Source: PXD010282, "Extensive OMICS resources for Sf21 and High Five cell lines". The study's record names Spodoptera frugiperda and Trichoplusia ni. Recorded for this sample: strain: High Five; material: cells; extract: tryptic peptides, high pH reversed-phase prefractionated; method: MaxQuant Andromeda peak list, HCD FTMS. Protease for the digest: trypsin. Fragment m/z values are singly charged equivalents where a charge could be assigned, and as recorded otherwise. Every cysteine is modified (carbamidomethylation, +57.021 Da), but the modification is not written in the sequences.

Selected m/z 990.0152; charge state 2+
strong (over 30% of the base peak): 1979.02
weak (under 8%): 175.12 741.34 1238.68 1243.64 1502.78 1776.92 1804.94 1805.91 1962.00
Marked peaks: 175.12 [y1], 741.34 [b6], 1238.68 [y11], 1502.78 [y13], 1776.92 [a16], 1804.94 [b16], 1979.02 [p]
Proposed peptides:
1. SFLEIEPANQQVLALER, carrying a sodium ion in place of a proton (+21.982 Da) at an undetermined site [40%]
2. AGGNAVTARNSSGPRAHSLR [5%]
Different peptides fit this precursor.
Observed mass: 1978.016 Da